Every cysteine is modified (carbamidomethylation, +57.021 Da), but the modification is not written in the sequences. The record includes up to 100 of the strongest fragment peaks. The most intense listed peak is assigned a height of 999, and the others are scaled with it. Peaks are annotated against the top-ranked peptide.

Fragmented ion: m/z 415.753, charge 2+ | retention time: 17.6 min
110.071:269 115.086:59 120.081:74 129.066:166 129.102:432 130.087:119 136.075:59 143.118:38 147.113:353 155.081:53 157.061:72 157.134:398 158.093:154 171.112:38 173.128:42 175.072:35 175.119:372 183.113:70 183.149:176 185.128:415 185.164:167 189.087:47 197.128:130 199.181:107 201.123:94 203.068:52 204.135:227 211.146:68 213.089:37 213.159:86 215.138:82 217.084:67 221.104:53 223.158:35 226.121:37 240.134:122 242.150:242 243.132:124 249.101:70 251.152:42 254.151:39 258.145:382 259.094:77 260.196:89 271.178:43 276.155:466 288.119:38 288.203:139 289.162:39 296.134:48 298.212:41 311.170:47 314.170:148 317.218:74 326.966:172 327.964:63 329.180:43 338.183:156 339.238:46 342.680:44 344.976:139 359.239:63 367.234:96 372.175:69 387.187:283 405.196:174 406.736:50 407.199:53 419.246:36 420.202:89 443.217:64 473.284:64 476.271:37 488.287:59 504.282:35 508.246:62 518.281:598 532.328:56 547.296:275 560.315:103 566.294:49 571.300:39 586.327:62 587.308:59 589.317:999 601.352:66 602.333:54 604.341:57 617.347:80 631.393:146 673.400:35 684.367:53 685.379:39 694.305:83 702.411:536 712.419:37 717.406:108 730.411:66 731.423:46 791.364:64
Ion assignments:
y(5) 589.317
y(6) 702.411
y(2) 276.155
y(1)-H2O 129.102
y(2)-H2O 258.145
y(1) 147.113
y(3)-H2O 387.187
y(3) 405.196
internal-IAE 314.170
y(1)-NH3 130.087
internal-IAEE 443.217
internal-IIA 298.212
y(5)-H2O 571.300
y(6)-NH3 685.379
Candidate: KIIAEEK
Estimated probability: 0.75

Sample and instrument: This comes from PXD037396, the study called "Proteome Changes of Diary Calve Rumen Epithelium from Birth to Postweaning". Sample: Bos taurus. Conditions of this sample: strain: Holstein; material: rumen epithelium. For digestion, trypsin was used. Fragmentation by HCD; spectra measured on Q Exactive HF.